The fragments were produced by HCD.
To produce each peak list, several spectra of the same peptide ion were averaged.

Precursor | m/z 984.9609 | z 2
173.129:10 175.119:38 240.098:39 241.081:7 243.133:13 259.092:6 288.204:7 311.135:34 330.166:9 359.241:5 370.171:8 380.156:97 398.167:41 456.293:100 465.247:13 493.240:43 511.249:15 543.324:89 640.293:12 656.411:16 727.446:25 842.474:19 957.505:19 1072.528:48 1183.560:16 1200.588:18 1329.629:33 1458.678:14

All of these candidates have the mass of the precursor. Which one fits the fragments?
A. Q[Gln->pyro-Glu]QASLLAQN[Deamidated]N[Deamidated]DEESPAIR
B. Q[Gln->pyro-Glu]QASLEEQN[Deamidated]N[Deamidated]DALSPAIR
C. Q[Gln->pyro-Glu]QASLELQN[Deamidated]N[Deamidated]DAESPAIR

Answer: B
Number of matched b and y ions: 10 for A, 18 for B and 12 for C.

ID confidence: near certain, 99%
Annotated peaks:
456.293 y4
380.156 b4-H2O
543.324 y5
1072.528 y10
493.240 b5-H2O
398.167 b4
240.098 b2
175.119 y1
311.135 b3
1329.629 y12
727.446 y7
957.505 y9
842.474 y8
1200.588 y11
1183.560 y11-NH3
656.411 y6
511.249 b5
1458.678 y13
243.133 internal LE
640.293 b6
330.166 internal SLE
370.171 a4
241.081 internal EE-H2O
288.204 y2
259.092 internal EE
359.241 y3